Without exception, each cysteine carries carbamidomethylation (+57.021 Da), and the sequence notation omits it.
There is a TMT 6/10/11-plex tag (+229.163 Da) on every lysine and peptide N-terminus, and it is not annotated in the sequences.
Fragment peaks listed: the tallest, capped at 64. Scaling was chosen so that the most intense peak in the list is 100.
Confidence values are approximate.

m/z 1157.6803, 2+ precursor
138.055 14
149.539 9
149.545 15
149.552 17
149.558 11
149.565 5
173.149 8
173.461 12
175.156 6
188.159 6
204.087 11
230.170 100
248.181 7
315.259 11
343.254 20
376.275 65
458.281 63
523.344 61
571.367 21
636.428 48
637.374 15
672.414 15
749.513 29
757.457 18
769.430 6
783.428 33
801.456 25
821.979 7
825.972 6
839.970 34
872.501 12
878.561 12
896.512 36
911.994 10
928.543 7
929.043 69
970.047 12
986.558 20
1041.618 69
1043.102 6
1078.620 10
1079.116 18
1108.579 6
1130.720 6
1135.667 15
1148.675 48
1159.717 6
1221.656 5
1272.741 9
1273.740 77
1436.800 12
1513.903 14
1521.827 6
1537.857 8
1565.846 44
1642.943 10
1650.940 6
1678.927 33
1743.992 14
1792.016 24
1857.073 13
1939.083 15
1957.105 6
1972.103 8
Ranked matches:
1. LDLTEKDYEILFK, 99%
Mods: only the fixed ones; Molecular formula: C100[13C]12H179N18[15N]3O30; Matched intensity: 82%; Bond coverage: 11 of 12; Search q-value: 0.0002; Taxon: Homo sapiens; Neutral mass: 2313.346 Da
What each peak is:
cleaved tag 230.170
a1 315.259
b1 343.254
y1 376.275
b2 458.281
y2 523.344
b3 571.367
y3 636.428
b7++ 637.374
b4 672.414
y4 749.513
y8++ 757.457
b9++ 783.428
b5 801.456
y9++ 821.979
b10++ 839.970
y10++ 872.501
y5 878.561
b11++ 896.512
y11++ 929.043
b12++ 970.047
y12++ 986.558
y6 1041.618
precursor-H2O++ 1148.675
b7 1273.740
b8 1436.800
y8 1513.903
a9 1537.857
b9 1565.846
y9 1642.943
a10 1650.940
b10 1678.927
y10 1743.992
b11 1792.016
y11 1857.073
b12 1939.083
y12 1972.103

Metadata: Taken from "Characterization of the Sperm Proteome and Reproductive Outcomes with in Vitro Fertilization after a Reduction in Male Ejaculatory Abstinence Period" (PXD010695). Species of origin: Homo sapiens. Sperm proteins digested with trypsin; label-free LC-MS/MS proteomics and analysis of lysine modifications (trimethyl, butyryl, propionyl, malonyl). Sample conditions: material: sperm from semen; clinical group: normal. enzyme=trypsin. Instrument and fragmentation method: Orbitrap Fusion, HCD.